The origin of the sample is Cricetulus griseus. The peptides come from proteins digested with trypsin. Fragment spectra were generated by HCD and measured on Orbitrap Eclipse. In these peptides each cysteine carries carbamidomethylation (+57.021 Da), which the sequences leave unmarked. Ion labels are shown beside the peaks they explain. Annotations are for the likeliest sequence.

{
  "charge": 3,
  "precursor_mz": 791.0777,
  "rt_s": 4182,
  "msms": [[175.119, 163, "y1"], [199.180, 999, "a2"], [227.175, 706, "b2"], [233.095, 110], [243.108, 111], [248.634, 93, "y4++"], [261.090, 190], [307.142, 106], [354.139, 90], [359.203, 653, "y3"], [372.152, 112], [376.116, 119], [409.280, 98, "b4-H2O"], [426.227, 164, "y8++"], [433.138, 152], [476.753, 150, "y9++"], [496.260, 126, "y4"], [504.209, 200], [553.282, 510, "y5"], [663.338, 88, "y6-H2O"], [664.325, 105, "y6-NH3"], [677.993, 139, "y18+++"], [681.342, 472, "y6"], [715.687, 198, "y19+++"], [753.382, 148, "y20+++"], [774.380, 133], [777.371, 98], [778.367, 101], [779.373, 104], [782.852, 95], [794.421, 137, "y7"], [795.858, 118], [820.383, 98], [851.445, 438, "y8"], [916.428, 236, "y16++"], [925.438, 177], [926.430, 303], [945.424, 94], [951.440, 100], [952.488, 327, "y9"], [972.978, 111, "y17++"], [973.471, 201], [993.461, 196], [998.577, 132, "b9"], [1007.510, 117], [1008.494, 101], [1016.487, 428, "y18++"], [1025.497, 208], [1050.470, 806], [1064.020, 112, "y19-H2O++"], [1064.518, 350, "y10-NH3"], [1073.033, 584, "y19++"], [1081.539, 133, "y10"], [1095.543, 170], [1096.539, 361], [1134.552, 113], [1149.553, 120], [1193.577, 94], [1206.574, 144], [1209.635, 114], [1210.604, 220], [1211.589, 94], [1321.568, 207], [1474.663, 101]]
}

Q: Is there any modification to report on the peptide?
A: No, there is none to report.

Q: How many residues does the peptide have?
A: 21 residues.

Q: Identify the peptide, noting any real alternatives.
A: {"LILSLNKDTYEETGLQGHPSR": "99%"}
Likely also present: EGGQIAVFDATNTTR (2+), giving b4 372.152, y7 778.367, y8 925.438, y10 1095.543